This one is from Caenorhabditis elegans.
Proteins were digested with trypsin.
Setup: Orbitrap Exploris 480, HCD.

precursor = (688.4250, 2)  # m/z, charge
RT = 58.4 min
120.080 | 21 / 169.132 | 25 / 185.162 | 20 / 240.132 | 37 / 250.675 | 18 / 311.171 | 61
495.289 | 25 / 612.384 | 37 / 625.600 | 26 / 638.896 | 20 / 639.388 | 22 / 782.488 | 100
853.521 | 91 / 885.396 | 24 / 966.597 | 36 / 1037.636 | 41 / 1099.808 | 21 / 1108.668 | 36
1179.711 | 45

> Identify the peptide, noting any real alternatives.
VPAAALAGLPNLLR
Probability: 99%

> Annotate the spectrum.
{"a2+": 169.13, "internal PAA": 240.13, "internal PAAA": 311.17, "internal PAAALA": 495.29, "y5+": 612.38, "y13++": 638.90, "y7+": 782.49, "y8+": 853.52, "y9+": 966.60, "y10+": 1037.64, "y11+": 1108.67, "y12+": 1179.71}

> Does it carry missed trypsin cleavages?
No.